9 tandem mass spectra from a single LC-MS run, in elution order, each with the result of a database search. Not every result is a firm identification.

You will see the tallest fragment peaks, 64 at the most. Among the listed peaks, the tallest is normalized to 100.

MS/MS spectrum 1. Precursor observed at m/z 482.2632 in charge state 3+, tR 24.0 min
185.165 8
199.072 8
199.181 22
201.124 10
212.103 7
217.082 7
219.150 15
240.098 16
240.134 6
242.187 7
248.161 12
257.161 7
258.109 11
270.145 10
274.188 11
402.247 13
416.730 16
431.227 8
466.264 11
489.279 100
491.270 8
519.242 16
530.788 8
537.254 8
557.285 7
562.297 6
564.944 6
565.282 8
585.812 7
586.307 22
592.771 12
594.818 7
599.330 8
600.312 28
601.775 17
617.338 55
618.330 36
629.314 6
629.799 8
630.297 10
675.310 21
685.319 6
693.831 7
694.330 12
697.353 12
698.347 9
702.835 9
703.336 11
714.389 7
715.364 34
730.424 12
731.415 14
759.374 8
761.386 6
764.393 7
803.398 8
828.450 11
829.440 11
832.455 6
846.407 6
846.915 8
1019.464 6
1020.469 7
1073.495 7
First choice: LKQQ[+0.9840]SELQSQVR
Conf.: toss-up, 50%
Alternative assignments: LKQ[+0.9840]QSELQSQVR - toss-up, 45%
The site of the modification is ambiguous.
Interpreted peaks, taking the likeliest candidate: 274.188 -> y2; 402.247 -> y3; 489.279 -> y4; 617.338 -> y5; 730.424 -> y6; 242.187 -> b2; 715.364 -> b6; 828.450 -> b7; 586.307 -> b10²⁺; 257.161 -> y2-NH3; 599.330 -> y5-H2O; 600.312 -> y5-NH3; 697.353 -> b6-H2O

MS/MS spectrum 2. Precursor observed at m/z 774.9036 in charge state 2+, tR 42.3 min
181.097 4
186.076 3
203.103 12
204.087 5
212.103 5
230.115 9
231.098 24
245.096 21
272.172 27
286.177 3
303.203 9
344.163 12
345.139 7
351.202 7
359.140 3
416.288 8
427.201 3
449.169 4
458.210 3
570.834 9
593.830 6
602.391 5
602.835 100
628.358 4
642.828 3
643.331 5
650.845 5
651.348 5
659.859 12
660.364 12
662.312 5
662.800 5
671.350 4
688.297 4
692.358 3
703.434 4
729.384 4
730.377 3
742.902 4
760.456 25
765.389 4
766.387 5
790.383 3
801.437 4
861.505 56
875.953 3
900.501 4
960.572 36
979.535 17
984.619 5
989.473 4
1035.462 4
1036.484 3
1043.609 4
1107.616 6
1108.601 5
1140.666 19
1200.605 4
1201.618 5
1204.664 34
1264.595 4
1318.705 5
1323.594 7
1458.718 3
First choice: TQ[+0.9840]NPM[+15.9949]VTGTSVLGVK
Conf.: very likely, 90%
Alternative assignments: TQNPM[+15.9949]VTGTSVLGVK as its M+1 isotope - long shot, 5%
Deamidation and a 13C precursor both add about 1 Da.
Elemental formula: C65H113N17O24S
Interpreted peaks, taking the likeliest candidate: 303.203 -> y3; 416.288 -> y4; 602.391 -> y6; 703.434 -> y7; 760.456 -> y8; 861.505 -> y9; 960.572 -> y10; 1107.616 -> y11; 1204.664 -> y12; 602.835 -> y12²⁺; 1318.705 -> y13; 659.859 -> y13²⁺; 231.098 -> b2; 345.139 -> b3; 688.297 -> b6; 286.177 -> y3-NH3; 1043.609 -> y11-CH4SO; 1140.666 -> y12-CH4SO; 570.834 -> y12-CH4SO²⁺; 593.830 -> y12-H2O²⁺; 650.845 -> y13-H2O²⁺; 651.348 -> y13-NH3²⁺; 203.103 -> a2; 742.902 -> prec-CH4SO²⁺; 766.387 -> prec-NH3²⁺; 212.103 -> internal NP; 245.096 -> internal PM[+15.9949]; 344.163 -> internal PM[+15.9949]V; 359.140 -> internal NPM[+15.9949]; 458.210 -> internal NPM[+15.9949]V; 660.364 -> y13²⁺+i

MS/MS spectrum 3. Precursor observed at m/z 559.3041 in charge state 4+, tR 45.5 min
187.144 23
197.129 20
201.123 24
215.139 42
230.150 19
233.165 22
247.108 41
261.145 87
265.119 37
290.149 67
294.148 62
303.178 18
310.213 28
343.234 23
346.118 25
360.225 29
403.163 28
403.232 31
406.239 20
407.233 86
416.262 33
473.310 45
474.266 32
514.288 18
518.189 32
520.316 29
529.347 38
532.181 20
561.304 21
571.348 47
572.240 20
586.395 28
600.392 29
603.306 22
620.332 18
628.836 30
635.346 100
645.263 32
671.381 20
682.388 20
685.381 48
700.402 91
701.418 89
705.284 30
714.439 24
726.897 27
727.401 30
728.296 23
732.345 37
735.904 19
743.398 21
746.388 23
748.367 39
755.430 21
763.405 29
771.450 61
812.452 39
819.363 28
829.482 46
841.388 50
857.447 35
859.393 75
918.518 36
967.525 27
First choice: AAFIKAEKENPGLTQDIIM[+15.9949]K as its M+1 isotope
Conf.: very likely, 90%
Elemental formula: C99H165N25O31S
Interpreted peaks: 294.148 -> y2; 407.233 -> y3; 520.316 -> y4; 635.346 -> y5; 763.405 -> y6; 290.149 -> b3; 403.232 -> b4; 628.836 -> b12²⁺; 685.381 -> b13²⁺; 735.904 -> b14²⁺; 857.447 -> b16²⁺; 230.150 -> y2-CH4SO; 343.234 -> y3-CH4SO; 571.348 -> y5-CH4SO; 620.332 -> b12-NH3²⁺; 726.897 -> b14-H2O²⁺; 727.401 -> b14-H2O²⁺+i

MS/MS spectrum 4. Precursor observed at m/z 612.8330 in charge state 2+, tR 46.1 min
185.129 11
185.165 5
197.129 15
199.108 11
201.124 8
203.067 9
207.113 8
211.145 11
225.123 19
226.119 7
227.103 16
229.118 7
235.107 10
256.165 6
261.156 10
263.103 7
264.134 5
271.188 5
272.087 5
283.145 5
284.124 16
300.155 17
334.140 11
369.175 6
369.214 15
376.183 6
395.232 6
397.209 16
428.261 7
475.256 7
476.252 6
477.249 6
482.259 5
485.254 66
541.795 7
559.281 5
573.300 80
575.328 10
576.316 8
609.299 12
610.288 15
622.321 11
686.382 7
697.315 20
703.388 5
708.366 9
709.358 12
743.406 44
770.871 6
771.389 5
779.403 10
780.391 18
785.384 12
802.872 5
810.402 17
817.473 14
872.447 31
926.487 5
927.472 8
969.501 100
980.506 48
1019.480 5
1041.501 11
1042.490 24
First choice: AALPEGLPE[+14.0157]ASR
Conf.: very likely, 90%
Elemental formula: C53H89N15O18
Interpreted peaks: 476.252 -> y4; 573.300 -> y5; 686.382 -> y6; 743.406 -> y7; 872.447 -> y8; 969.501 -> y9; 485.254 -> y9²⁺; 541.795 -> y10²⁺; 256.165 -> b3; 482.259 -> b5; 284.124 -> internal PEG; 300.155 -> internal EGL; 397.209 -> internal LPEG

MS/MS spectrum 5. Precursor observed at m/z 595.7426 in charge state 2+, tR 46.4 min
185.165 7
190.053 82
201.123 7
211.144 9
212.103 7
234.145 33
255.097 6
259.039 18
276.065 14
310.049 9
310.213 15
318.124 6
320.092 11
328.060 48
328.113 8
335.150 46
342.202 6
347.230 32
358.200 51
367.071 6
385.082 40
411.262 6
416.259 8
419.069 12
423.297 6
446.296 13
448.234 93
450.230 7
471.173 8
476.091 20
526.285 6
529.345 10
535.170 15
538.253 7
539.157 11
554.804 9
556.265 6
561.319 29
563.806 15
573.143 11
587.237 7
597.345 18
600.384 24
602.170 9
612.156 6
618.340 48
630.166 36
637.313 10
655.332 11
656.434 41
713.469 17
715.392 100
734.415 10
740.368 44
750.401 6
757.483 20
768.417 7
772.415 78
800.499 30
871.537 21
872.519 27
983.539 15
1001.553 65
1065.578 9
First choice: C[+39.9949]DC[+57.0215]GPGLLC[+57.0215]R
Conf.: likely, 75%
Interpreted peaks: 335.150 -> y2; 448.234 -> y3; 561.319 -> y4; 618.340 -> y5; 715.392 -> y6; 358.200 -> y6²⁺; 772.415 -> y7; 259.039 -> b2; 419.069 -> b3; 476.091 -> b4; 573.143 -> b5; 630.166 -> b6; 318.124 -> y2-NH3; 612.156 -> b6-H2O; 602.170 -> a6; 212.103 -> internal GPG

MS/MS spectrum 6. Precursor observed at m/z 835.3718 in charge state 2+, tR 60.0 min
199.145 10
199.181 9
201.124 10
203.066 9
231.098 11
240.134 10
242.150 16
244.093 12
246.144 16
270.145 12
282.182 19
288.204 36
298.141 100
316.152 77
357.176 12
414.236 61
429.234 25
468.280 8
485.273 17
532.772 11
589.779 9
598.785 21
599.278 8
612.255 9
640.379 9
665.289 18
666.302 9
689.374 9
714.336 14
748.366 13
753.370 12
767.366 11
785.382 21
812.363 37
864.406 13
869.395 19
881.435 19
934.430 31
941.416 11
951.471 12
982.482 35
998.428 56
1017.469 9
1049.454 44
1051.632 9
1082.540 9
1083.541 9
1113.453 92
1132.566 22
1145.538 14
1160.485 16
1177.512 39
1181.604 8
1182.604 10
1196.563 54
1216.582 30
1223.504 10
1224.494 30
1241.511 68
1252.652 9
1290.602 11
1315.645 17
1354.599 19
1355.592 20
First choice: DSLLQDGEFS[+27.9949]M[+15.9949]DLR
Conf.: very likely, 90%
Elemental formula: C69H108N18O28S
Interpreted peaks: 288.204 -> y2; 665.289 -> y5; 812.363 -> y6; 998.428 -> y8; 1113.453 -> y9; 1241.511 -> y10; 1354.599 -> y11; 203.066 -> b2; 316.152 -> b3; 429.234 -> b4; 748.366 -> y6-CH4SO; 934.430 -> y8-CH4SO; 1049.454 -> y9-CH4SO; 1177.512 -> y10-CH4SO; 1223.504 -> y10-H2O; 1224.494 -> y10-NH3; 612.255 -> y10-H2O²⁺; 1290.602 -> y11-CH4SO; 298.141 -> b3-H2O; 201.124 -> internal SL; 242.150 -> internal LQ; 244.093 -> internal QD; 357.176 -> internal LQD; 1355.592 -> y11+i

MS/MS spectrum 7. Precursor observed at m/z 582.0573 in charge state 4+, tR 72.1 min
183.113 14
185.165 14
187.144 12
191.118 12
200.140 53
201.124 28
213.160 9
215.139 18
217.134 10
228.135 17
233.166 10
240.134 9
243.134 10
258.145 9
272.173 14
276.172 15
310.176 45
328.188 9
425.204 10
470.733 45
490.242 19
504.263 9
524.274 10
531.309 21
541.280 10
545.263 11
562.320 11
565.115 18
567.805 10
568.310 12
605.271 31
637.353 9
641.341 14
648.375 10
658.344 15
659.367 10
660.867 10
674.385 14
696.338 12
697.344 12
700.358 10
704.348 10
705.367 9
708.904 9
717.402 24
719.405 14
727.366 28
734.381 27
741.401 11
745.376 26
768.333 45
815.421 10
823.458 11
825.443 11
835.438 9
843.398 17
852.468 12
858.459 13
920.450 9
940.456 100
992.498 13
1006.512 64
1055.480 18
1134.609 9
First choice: SAEKEISLWFKPEE[+14.0157]LVDYK
Conf.: toss-up, 45%
Alternative assignments: SAEKEISLWFKPE[+14.0157]ELVDYK - toss-up, 45%
The site of the modification is ambiguous.
Interpreted peaks, taking the likeliest candidate: 310.176 -> y2; 425.204 -> y3; 524.274 -> y4; 637.353 -> y5; 1006.512 -> y8; 1134.609 -> y9; 567.805 -> y9²⁺; 641.341 -> y10²⁺; 734.381 -> y11²⁺; 545.263 -> b5; 658.344 -> b6; 745.376 -> b7; 858.459 -> b8; 825.443 -> y13-H2O²⁺; 727.366 -> b7-H2O; 328.188 -> internal LVD; 697.344 -> internal PEE[+14.0157]LVD; 568.310 -> y9²⁺+i

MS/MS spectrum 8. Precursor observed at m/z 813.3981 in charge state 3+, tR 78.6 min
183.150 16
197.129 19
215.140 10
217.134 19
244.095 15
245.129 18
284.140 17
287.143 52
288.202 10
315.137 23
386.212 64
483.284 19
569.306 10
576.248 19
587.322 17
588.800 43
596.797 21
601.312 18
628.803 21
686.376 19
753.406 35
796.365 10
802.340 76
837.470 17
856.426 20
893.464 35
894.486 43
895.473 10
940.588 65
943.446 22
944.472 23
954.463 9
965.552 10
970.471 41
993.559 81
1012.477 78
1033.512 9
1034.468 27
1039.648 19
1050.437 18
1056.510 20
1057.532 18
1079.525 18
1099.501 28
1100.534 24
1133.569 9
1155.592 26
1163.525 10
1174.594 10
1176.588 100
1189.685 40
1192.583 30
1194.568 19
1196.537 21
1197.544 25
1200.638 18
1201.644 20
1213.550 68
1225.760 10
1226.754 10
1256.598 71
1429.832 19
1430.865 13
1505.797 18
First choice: M[+15.9949]H[+15.9949]ITLC[+57.0215]DFIVPWDTLSTTQK
Conf.: long shot, 35%
Interpreted peaks: 893.464 -> y8; 1079.525 -> y9; 1176.588 -> y10; 588.800 -> y10²⁺; 1050.437 -> b8; 1163.525 -> b9

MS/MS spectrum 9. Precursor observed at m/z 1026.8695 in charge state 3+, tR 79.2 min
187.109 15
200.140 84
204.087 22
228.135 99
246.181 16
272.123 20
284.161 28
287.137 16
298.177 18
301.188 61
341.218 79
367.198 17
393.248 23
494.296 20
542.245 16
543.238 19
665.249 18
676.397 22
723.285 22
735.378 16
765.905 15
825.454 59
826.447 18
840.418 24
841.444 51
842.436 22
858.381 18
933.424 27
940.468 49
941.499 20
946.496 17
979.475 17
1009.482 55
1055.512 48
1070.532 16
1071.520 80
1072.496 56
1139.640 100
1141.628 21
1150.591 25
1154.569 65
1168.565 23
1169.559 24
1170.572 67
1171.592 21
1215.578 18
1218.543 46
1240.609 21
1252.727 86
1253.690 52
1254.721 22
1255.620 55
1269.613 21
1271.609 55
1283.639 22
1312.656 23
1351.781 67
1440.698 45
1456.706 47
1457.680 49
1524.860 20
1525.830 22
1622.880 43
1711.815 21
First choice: unknown

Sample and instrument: The specimen is from Homo sapiens. Experimental condition: health: colorectal cancer. Digestion was done with trypsin. These are HCD spectra acquired on Q Exactive.